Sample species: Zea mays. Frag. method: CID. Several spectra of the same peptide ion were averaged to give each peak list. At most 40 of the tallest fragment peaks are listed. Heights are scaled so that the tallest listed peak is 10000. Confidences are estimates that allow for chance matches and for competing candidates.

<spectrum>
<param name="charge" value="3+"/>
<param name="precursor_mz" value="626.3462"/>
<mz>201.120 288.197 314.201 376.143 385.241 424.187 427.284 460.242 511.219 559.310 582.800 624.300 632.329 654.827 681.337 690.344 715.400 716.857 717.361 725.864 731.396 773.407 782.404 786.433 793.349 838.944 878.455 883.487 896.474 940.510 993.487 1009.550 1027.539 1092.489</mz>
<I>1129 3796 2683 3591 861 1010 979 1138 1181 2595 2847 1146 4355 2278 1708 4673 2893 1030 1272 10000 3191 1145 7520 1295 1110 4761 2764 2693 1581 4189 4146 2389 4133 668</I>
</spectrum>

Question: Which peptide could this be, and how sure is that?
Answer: SLLLAAGSHSGPAGVVGDIR - 99%

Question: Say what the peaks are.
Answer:
201.12  b2
288.20  y2
314.20  b3
427.28  b4
460.24  y4
559.31  y5
582.80  y12²⁺
654.83  y14²⁺
681.34  y15-H2O²⁺
690.34  y15²⁺
715.40  y7
716.86  y16-H2O²⁺
717.36  y16-H2O²⁺ 13C
725.86  y16²⁺
773.41  y17-H2O²⁺
782.40  y17²⁺
786.43  y8
838.94  y18²⁺
883.49  y9
940.51  y10
1027.54  y11

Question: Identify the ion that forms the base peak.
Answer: The peak at m/z 725.864 is y16²⁺: the last 16 residues (AAGSHSGPAGVVGDIR), charge 2+.

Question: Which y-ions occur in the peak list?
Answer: y2, y4, y5, y7, y8, y9, y10, y11, y12, y14, y15, y16, y17 and y18.

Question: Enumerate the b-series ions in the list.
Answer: b2, b3 and b4.

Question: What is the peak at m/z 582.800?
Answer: mz=582.800; ion=y12²⁺; description=the last 12 residues (HSGPAGVVGDIR), charge 2+